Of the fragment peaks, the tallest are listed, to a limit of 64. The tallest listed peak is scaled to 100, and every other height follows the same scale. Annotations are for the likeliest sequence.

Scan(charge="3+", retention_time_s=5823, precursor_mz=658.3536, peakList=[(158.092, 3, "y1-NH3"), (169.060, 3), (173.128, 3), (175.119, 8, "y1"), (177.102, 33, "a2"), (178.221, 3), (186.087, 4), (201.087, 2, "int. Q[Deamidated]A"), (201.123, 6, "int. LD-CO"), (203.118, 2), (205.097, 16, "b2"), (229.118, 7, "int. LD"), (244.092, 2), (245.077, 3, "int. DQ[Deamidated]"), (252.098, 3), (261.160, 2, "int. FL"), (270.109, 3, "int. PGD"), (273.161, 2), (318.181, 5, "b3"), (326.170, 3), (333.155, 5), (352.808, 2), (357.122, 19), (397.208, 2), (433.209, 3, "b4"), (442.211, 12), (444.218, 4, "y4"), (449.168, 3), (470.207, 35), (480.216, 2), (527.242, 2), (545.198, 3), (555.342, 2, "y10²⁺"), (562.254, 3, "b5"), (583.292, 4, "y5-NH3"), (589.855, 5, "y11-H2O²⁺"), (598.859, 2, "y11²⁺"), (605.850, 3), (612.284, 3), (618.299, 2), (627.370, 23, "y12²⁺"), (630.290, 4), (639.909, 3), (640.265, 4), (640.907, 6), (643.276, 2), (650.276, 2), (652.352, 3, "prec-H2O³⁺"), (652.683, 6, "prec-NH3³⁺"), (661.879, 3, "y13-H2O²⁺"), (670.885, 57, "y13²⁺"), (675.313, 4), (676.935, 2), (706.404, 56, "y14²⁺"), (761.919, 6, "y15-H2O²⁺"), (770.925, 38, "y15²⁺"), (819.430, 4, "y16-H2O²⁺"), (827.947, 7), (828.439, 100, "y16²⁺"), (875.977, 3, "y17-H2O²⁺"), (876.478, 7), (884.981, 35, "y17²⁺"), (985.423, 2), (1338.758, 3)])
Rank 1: GFLDQ[Deamidated]ASGSAVLLLRPGDR [confident]
Formula: C86H141N25O28; Calculated mass: 1972.0378 Da; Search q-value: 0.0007; Taxon: Homo sapiens

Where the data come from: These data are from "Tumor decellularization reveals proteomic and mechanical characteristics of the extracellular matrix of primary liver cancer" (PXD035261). The sample was sourced from Homo sapiens. Enzyme: trypsin. Instrument: Orbitrap Fusion Lumos (fragmentation by HCD).